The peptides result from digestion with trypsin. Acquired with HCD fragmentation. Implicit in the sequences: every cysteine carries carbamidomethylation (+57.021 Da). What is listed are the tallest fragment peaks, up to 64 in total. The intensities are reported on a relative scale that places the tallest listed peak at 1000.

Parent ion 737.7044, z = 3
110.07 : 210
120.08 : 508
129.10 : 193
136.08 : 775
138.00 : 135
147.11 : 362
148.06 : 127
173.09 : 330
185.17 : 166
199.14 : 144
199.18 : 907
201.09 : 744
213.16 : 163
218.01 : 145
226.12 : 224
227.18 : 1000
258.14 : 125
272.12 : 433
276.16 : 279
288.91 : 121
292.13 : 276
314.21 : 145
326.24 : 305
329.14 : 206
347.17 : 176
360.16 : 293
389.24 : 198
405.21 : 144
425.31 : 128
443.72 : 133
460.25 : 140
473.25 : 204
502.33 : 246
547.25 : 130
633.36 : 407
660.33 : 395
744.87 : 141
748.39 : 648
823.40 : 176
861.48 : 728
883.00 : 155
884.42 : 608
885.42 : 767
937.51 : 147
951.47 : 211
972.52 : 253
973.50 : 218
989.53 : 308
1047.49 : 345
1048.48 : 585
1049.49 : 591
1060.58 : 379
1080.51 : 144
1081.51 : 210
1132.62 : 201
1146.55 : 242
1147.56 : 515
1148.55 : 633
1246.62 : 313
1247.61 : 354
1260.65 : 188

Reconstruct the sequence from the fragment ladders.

Precursor neutral mass is 2210.091 Da (m/z 737.7044, charge state 3+).

y series, reading in from the C-terminus, initial value water plus a proton (19.018):
y1 147.11: +128.09 = K
y2 276.16: +129.05 = E
y3 389.24: +113.08 = L/I
y4 502.33: +113.09 = L/I
y5 633.36: +131.03 = M
y6 748.39: +115.03 = D
y7 861.48: +113.09 = L/I
y8 989.53: +128.05 = Q
y9 1060.58: +71.05 = A
y11 1260.65: +200.07 = a gap that may be A + E (this step gives no order)
Gap from the last y ion to MH+: 950.45 = residues not identified by this step

We read the b series from the N-terminus, starting from a proton (1.007):
b2 201.09: +200.08 = a gap that may be A + E (this step gives no order)
b3 272.12: +71.03 = A
b5 547.25: +275.13 = a gap that may be F + Q, or K + M(+15.99) (this step gives no order)
b6 660.33: +113.08 = L/I
b7 823.40: +163.07 = Y
b8 951.47: +128.07 = Q
b9 1080.51: +129.04 = E

Across the two ladders, b 1080.51 to the complement of y 1060.58: 71.02 = A

Reading, N- to C-terminus: [gap 200.08]A[gap 275.13]LYQEAAQLDMLLEK (unresolved stretches are given as masses). Read L as L or I.

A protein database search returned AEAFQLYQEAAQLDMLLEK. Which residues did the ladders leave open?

The gap of 200.08 is AE, calculated 200.080.
The gap of 275.13 is FQ, calculated 275.127.
Peptide mass: 2210.093 Da (calculated).

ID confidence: 99%
Interpreted peaks:
| m/z | ion |
|---|---|
| 120.08 | Imm-F |
| 129.10 | y1-H2O |
| 136.08 | Imm-Y |
| 147.11 | y1 |
| 173.09 | a2 |
| 199.18 | internal-LL-CO |
| 201.09 | b2 |
| 227.18 | internal-LL |
| 258.14 | y2-H2O |
| 272.12 | b3 |
| 276.16 | y2 |
| 292.13 | internal-YQ |
| 329.14 | internal-QEA |
| 347.17 | internal-AFQ |
| 360.16 | internal-LDM |
| 389.24 | y3 |
| 405.21 | internal-QLY |
| 460.25 | internal-AFQL |
| 473.25 | internal-LDML |
| 502.33 | y4 |
| 547.25 | b5 |
| 633.36 | y5 |
| 660.33 | b6 |
| 748.39 | y6 |
| 823.40 | b7 |
| 861.48 | y7 |
| 951.47 | b8 |
| 972.52 | y8-NH3 |
| 989.53 | y8 |
| 1060.58 | y9 |
| 1080.51 | b9 |
| 1260.65 | y11 |